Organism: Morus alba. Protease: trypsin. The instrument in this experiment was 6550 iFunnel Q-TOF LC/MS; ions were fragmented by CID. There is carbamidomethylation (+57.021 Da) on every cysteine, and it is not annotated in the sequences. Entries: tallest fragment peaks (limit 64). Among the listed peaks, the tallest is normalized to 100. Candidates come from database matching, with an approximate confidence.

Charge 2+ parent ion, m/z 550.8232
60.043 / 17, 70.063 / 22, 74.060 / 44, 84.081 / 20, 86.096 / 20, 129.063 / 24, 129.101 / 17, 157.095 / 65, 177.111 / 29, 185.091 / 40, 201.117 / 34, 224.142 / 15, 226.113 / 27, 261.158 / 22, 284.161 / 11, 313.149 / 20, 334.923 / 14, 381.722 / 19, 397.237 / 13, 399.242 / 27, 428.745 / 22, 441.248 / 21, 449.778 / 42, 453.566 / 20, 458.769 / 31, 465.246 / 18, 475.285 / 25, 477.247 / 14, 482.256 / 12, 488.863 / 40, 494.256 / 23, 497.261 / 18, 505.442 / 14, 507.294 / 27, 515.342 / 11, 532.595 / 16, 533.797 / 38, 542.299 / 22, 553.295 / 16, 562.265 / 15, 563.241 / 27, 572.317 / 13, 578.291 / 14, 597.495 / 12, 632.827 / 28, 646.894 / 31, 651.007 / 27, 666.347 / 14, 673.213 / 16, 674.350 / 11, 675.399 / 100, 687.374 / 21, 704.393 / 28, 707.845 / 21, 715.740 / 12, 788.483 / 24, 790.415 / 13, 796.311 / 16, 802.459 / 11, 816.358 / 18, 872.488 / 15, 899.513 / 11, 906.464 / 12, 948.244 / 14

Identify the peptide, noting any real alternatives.
SPQLSLTLNK
Confidence: almost certain
Not ruled out: nothing close

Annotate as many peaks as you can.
[(60.04, "a1"), (70.06, "imm(P)"), (74.06, "imm(T)"), (84.08, "imm(K-NH3)"), (86.10, "imm(L/I)"), (129.10, "y1-H2O"), (157.10, "a2"), (185.09, "b2"), (261.16, "y2"), (313.15, "b3"), (458.77, "y8++"), (475.29, "y4"), (507.29, "y9++"), (542.30, "p-NH3++"), (675.40, "y6"), (788.48, "y7"), (899.51, "y8-NH3")]

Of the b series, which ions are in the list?
b2 and b3.

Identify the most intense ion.
For m/z 675.399, the assignment is y6: the last 6 residues (SLTLNK), charge 1+.

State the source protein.
Protein EXORDIUM (L484_012731, W9R7W8, Morus notabilis), residues 104 to 113.

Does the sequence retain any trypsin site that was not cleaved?
It has none.